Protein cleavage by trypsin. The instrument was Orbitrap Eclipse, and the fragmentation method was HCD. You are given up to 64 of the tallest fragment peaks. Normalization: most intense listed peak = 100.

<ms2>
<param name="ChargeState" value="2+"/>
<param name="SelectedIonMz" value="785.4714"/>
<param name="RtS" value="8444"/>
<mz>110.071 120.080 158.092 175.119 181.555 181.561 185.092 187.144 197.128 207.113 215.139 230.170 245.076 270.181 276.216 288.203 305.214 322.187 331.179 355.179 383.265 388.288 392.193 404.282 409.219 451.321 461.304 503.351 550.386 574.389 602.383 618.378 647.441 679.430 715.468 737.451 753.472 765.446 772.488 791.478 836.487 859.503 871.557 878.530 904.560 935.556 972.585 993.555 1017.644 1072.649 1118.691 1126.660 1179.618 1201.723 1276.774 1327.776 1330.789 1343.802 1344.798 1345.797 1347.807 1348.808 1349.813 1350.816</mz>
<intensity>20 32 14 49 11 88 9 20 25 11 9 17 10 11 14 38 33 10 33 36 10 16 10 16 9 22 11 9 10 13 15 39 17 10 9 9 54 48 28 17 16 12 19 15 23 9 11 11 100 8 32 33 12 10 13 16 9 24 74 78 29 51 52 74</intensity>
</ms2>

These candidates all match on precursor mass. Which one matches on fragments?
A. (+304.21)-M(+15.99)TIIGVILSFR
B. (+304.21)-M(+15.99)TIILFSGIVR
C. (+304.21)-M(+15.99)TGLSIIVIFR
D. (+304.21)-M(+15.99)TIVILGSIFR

Select A ((+304.21)-M(+15.99)TIIGVILSFR).

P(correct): 0.99
Annotation:
120.080  imm. F
158.092  y1-NH3
175.119  y1
270.181  int. IGV
305.214  tag ion
322.187  y2
383.265  int. IIGV
392.193  y3-NH3
409.219  y3
602.383  b3-CH4SO
715.468  b4-CH4SO
753.472  p-CH4SO 2+
772.488  b5-CH4SO
791.478  y7
836.487  b5
871.557  b6-CH4SO
904.560  y8
935.556  b6
1017.644  y9
1118.691  y10